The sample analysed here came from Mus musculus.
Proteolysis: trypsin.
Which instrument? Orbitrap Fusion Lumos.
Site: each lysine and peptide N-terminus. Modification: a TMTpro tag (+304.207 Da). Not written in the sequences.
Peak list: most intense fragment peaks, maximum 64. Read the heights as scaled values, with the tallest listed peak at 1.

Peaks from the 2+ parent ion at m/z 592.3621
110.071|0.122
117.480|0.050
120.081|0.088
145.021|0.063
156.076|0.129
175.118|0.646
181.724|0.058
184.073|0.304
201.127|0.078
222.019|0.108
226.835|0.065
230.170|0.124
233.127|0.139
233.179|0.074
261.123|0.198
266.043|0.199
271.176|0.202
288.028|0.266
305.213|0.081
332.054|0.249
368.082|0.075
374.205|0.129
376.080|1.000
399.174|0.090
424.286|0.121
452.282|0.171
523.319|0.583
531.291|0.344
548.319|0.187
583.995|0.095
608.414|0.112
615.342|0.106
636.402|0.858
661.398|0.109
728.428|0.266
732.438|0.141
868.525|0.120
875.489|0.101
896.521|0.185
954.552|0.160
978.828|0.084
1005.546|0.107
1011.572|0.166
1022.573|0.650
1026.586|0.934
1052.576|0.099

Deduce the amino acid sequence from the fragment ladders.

The precursor, m/z 592.3621 with charge state 2+, has neutral mass 1182.710 Da.

y fragments, read from the C-terminus, starting with one water and one proton (19.018):
y1 175.118: +156.100 = R
y ion 548.319: +373.201 = residues left unassigned
y ion 661.398: +113.079 = L/I
y ion 732.438: +71.040 = A
Beyond the last y ion, up to the whole peptide (MH+): 451.28 = F with the terminal +304.21

b-ion ladder, read starting at the N-terminus, from a single proton (1.007):
b1 452.282: +451.275 = F with the terminal +304.21
b2 523.319: +71.037 = A
b3 636.402: +113.083 = L/I
b5 896.521: +260.119 = tentatively L/I + M(+15.99), or P + Y, order unknown
Gap from the last b ion to MH+ - H2O: 269.19 = tentatively L/I + R, order unknown

b 896.521 plus y 175.118 differs from the neutral mass plus two protons by 113.09 = L/I

Together the steps give FAL[gap 260.119]LR, with each open stretch written as its mass. L stands for leucine or isoleucine, which have the same mass.

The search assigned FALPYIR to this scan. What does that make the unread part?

Gap 260.119 -> PY (260.116)
Total: 1182.709 Da calculated, 1182.710 Da from the precursor.

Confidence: 95%
Peak assignments:
120.08: F immonium
175.12: y1
271.18: y2-17
305.21: whole tag
374.21: LPY internal
424.29: a1
452.28: b1
523.32: b2
531.29: y4-17
548.32: y4
608.41: a3
636.40: b3
661.40: y5
732.44: y6
868.53: a5
896.52: b5